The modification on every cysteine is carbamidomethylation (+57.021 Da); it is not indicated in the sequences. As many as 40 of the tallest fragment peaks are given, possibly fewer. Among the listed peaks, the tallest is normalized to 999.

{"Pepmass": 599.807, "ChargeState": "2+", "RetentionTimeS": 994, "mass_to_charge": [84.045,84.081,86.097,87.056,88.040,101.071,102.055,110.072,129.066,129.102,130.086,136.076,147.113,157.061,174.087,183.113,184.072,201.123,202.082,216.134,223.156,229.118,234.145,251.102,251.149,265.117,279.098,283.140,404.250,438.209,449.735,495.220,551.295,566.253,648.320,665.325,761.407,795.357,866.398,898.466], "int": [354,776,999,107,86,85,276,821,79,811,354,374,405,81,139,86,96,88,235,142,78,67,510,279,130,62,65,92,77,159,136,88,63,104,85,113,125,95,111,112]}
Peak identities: [(147.113, "y(1) +K"), (234.145, "y(2) +S"), (404.250, "y(4) +AV"), (648.320, "y(6) +ED"), (761.407, "y(7) +L"), (898.466, "y(8) +H"), (449.735, "y(8)++"), (202.082, "b(2) +NS"), (438.209, "b(4) +VH"), (551.295, "b(5) +L"), (795.357, "b(7) +ED"), (866.398, "b(8) +A"), (129.102, "y(1)-H2O"), (130.086, "y(1)-NH3"), (216.134, "y(2)-H2O"), (184.072, "b(2)-H2O"), (283.140, "b(3)-H2O"), (87.056, "a(1)"), (174.087, "a(2)"), (223.156, "int(HL-CO)"), (251.149, "int(HL)"), (495.220, "int(HLED)"), (84.045, "imm E-H2O"), (84.081, "imm K-NH3"), (86.097, "imm L/I"), (88.040, "imm D"), (102.055, "imm E"), (110.072, "imm H")]
Possible sequences: {"NSVHLEDAVSK": "99%"}
Molecular formula: C50H83N15O19 | Theoretical neutral mass: 1197.5990 Da | Explained intensity: 83% | Cleavages seen: 8 of 10 | Observed mass: 1197.599 Da | Order not shown by the fragments: N1-S2, E6-D7

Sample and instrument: The digesting enzyme was trypsin. Fragmentation mode: HCD.